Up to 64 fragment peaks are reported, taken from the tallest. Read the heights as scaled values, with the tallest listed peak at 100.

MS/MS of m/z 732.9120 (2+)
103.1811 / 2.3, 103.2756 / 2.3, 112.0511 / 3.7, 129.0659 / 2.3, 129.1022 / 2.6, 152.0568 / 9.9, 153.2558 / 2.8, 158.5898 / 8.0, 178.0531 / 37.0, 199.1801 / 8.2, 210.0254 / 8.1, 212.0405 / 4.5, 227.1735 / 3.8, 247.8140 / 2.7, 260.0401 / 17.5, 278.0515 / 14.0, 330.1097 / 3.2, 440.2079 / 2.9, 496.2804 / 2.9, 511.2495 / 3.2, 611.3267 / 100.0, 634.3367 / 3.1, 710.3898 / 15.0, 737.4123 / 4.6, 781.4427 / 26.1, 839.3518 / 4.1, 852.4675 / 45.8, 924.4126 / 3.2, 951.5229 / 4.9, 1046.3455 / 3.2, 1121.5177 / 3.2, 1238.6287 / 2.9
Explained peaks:
y6	611.3267
y7	710.3898
y8	781.4427
y9	852.4675
y10	951.5229
y13	1238.6287
b2	227.1735
b5-H2O	496.2804
b8-H2O	737.4123
a2	199.1801
Rank 1: LIEGTVAAVPPQGGR
Certainty: highly likely
Calculated monoisotopic mass: 1463.8096 Da
Error: -0.1 ppm
Explained intensity: 60%
Bonds covered: 6 of 14
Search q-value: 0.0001
Protein match: ATP-dependent Clp protease ATP-binding subunit ClpX (clpX, P0A6H3)
Taxon: Escherichia coli
Measured neutral mass: 1463.809 Da
Order not shown by the fragments: E3-T5, P10-R15

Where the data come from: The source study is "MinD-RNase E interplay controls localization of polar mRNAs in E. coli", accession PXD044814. The sample is from Escherichia coli. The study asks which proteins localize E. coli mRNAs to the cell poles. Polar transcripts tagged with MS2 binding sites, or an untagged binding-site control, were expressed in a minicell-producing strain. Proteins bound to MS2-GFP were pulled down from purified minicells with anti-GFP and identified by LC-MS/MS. Digestion was done with trypsin. Analysis was carried out on Q Exactive Plus. Multiply charged fragments may be listed at their singly charged m/z, since the data were charge-deconvoluted.